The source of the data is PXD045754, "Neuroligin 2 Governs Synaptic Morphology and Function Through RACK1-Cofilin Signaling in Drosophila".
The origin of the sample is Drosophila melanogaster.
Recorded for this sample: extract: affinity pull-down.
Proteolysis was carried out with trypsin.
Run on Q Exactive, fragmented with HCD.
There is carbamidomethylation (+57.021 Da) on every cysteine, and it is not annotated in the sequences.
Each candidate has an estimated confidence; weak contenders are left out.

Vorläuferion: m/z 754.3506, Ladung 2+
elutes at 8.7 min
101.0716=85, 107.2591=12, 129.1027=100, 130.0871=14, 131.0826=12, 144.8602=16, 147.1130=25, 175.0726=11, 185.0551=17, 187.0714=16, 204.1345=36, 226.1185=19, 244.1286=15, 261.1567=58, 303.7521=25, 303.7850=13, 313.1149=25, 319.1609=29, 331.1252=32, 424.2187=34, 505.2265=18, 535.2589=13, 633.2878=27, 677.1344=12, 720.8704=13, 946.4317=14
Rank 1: KSASSTGANAGAGEDGK, fairly confident, 90%
Calculated mass: 1506.6910 Da | Share of listed intensity explained: 38% | Cleavages seen: 6 of 16 | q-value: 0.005 | Protein: LD30155p (lost, Q9VN21) | Protein positions: 499-515 | Organism: Drosophila melanogaster | Observed mass: 1506.687 Da | Residues whose order the peaks leave open: K1-T6, G7-A10, G11-A12, G13-E14
Ion assignments:
101.0716=85 unassigned, 107.2591=12 unassigned, 129.1027=100 y1-18, 130.0871=14 y1-17, 131.0826=12 unassigned, 144.8602=16 unassigned, 147.1130=25 y1, 175.0726=11 unassigned, 185.0551=17 unassigned, 187.0714=16 unassigned, 204.1345=36 y2, 226.1185=19 unassigned, 244.1286=15 unassigned, 261.1567=58 unassigned, 303.7521=25 unassigned, 303.7850=13 unassigned, 313.1149=25 unassigned, 319.1609=29 y3, 331.1252=32 unassigned, 424.2187=34 unassigned, 505.2265=18 y5, 535.2589=13 unassigned, 633.2878=27 y7, 677.1344=12 unassigned, 720.8704=13 unassigned, 946.4317=14 y11